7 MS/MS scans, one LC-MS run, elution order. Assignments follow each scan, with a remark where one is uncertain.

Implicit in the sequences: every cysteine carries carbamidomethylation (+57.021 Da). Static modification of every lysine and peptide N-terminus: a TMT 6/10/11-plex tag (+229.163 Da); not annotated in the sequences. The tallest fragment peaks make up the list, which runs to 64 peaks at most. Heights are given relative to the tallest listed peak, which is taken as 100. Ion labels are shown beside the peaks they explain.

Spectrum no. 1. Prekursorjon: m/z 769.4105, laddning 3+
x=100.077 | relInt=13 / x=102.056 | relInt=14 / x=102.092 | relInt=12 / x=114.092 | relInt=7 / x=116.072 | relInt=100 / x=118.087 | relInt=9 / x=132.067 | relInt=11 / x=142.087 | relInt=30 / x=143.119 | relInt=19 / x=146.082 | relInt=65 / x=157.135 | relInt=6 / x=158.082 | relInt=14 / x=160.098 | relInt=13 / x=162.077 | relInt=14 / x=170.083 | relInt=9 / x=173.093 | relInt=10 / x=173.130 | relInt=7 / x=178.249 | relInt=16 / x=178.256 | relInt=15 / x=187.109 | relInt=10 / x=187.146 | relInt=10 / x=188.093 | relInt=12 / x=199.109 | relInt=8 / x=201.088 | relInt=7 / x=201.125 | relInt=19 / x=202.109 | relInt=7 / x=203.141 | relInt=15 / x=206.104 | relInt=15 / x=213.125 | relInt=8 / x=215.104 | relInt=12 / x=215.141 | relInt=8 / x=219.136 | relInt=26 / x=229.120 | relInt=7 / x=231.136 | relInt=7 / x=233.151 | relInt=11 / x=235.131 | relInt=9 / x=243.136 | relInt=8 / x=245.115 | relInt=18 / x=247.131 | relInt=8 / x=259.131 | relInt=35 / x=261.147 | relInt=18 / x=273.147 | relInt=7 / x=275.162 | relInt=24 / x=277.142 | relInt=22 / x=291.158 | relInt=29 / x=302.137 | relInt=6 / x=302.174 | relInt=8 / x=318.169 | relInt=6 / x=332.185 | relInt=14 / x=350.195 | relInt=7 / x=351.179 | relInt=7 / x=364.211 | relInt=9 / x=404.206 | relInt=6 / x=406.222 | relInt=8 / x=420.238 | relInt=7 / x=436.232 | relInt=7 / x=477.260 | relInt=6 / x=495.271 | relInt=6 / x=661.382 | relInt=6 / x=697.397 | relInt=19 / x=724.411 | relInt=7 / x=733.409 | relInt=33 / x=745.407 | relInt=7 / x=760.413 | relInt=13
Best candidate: unknown

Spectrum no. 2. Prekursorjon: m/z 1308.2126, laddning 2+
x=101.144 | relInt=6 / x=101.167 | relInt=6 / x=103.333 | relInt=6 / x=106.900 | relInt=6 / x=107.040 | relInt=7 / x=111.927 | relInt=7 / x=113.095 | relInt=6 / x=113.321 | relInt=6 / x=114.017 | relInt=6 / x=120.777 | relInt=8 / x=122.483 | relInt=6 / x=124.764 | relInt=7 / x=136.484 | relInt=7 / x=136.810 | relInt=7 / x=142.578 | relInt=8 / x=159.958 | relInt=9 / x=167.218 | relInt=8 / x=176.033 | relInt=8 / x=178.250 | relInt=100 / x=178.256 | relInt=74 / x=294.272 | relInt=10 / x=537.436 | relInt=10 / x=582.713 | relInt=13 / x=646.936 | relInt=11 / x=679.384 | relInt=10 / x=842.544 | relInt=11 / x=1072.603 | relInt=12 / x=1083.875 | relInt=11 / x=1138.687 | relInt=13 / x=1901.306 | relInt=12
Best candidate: no peptide assigned

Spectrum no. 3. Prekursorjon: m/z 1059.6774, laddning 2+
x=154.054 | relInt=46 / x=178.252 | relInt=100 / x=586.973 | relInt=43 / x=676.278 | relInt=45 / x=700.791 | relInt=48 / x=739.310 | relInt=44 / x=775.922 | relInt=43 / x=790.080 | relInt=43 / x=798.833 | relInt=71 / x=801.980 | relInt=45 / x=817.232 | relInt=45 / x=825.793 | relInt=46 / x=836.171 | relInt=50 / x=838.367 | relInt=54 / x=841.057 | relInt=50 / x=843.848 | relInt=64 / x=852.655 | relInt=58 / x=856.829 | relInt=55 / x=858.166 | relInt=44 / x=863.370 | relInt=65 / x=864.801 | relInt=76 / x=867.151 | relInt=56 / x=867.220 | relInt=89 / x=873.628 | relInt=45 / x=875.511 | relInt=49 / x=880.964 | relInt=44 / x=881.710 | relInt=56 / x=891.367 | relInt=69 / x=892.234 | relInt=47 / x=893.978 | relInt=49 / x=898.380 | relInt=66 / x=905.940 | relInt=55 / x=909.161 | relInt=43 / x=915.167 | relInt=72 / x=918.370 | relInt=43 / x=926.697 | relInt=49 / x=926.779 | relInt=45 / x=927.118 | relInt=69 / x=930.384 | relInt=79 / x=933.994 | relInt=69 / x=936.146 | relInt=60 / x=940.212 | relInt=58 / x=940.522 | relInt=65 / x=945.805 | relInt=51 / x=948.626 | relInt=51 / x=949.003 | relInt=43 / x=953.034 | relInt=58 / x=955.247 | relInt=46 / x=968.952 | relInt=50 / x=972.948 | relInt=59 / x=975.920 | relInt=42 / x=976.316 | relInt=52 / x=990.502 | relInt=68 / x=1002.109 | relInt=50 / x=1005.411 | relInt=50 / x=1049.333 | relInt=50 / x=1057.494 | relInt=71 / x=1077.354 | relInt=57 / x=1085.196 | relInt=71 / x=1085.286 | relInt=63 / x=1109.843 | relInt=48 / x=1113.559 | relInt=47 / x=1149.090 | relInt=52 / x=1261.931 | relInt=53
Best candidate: unassigned

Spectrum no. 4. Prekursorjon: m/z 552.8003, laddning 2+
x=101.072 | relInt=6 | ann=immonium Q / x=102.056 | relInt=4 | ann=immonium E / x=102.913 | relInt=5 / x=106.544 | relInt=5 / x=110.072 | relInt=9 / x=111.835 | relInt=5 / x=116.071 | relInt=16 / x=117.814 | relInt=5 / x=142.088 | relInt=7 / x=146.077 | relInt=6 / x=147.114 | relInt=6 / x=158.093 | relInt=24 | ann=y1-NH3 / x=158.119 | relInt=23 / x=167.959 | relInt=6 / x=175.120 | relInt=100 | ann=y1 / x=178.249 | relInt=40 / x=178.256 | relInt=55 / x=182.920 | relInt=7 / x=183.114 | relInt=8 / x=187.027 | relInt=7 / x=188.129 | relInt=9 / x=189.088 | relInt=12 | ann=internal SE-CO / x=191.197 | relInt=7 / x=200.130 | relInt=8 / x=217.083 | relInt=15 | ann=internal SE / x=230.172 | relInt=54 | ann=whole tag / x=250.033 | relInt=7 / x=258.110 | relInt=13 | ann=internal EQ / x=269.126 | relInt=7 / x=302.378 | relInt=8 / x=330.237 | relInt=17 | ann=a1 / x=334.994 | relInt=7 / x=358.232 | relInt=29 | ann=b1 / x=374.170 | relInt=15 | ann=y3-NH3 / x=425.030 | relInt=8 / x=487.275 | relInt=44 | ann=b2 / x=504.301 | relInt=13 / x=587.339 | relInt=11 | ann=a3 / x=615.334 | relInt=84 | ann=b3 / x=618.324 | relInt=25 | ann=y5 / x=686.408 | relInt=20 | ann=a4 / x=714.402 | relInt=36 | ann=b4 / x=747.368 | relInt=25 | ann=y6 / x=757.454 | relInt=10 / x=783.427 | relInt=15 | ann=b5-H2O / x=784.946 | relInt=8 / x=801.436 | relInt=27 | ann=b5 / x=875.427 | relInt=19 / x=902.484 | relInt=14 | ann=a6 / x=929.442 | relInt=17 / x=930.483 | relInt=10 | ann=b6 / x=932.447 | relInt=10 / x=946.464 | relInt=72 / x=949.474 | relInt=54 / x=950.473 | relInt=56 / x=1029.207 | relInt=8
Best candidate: QEQVSER [probable, 90%]

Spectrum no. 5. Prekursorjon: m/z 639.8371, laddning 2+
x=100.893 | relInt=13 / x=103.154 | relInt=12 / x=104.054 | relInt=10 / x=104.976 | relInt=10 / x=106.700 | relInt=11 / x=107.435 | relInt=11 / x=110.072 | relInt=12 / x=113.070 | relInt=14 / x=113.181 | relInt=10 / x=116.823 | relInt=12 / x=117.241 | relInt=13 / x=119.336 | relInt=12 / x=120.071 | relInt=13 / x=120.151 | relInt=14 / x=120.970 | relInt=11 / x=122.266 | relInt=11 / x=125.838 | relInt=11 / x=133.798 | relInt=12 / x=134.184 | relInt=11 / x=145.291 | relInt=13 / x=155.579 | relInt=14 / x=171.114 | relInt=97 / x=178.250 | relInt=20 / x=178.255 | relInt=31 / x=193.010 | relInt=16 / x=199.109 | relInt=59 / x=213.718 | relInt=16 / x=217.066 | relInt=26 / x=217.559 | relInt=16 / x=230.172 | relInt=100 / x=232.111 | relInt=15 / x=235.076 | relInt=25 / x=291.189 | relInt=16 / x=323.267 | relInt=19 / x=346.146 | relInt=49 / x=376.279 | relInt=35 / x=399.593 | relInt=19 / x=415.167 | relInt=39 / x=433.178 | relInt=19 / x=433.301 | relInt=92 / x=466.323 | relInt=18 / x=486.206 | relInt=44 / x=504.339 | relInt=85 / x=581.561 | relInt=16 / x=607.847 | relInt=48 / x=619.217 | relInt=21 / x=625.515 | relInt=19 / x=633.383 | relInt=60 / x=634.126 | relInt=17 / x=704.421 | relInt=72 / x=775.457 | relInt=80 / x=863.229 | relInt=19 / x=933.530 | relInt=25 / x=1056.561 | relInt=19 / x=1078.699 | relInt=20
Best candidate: unassigned

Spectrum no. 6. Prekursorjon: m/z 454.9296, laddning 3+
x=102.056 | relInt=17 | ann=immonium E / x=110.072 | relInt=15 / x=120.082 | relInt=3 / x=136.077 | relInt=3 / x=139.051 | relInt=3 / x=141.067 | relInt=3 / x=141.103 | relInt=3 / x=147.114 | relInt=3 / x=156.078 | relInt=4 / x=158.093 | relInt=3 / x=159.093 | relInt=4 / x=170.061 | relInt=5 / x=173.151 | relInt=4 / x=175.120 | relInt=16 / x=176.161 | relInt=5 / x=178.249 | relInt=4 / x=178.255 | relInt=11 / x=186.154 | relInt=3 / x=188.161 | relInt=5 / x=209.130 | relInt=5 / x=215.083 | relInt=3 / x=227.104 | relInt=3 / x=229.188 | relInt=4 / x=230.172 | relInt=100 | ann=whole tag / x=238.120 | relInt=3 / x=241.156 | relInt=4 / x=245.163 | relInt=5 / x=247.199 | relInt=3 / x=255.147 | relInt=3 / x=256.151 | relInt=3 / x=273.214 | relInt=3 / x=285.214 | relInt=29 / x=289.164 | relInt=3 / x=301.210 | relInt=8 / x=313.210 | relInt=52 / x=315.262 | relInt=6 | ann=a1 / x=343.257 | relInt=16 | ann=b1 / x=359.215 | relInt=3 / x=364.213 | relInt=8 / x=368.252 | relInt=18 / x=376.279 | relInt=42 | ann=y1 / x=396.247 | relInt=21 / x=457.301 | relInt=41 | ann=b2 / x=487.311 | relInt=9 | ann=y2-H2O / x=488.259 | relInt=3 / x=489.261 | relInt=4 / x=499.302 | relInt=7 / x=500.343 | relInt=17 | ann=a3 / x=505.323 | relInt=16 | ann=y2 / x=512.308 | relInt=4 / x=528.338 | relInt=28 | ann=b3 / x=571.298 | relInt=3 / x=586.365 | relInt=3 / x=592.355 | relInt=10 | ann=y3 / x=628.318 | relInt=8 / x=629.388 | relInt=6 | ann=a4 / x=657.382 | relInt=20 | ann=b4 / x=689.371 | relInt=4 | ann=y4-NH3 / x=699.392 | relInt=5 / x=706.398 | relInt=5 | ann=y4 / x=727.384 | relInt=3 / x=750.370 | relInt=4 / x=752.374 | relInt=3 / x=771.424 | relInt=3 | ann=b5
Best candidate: INAENSEK [secure, 99%]

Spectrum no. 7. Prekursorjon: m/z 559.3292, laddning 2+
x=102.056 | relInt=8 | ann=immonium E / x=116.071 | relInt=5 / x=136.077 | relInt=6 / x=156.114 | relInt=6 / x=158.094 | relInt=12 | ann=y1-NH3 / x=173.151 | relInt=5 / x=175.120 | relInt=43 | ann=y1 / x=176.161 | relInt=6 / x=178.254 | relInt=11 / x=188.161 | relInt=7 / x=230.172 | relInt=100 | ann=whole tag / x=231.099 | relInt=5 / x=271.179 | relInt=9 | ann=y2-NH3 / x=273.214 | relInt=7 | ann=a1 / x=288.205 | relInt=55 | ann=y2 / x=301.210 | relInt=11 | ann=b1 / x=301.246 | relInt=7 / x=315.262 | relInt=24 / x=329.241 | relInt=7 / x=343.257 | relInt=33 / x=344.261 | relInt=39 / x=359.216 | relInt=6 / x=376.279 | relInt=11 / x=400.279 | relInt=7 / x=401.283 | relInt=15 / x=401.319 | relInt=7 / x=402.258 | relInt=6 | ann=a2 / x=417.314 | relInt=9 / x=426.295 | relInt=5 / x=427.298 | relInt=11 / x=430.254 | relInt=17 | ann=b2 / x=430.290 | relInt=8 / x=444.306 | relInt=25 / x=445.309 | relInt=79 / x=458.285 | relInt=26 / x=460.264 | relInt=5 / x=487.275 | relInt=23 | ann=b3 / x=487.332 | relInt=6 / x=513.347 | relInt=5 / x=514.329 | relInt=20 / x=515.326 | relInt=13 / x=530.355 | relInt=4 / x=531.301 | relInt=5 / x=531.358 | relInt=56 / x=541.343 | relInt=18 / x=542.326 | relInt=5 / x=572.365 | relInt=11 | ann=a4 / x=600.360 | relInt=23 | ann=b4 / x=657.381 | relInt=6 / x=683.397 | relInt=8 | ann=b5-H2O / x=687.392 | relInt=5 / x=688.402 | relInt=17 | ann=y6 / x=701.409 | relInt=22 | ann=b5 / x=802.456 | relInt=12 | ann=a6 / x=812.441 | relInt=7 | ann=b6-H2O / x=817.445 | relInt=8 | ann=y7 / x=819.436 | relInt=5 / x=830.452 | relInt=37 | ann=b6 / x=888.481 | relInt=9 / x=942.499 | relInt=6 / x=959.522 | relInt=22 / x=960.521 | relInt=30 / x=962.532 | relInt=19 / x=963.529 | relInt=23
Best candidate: AEGITEIR [probable, 95%]

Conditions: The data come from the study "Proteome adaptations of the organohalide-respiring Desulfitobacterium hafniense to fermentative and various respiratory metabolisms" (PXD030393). Sample origin: Desulfitobacterium hafniense DCB-2. Sample conditions: strain: DCB-2; material: cells; extract: OFF-Gel peptide fraction; fraction: 02. Digest: trypsin. How were the spectra acquired? On Orbitrap Fusion Lumos, using HCD.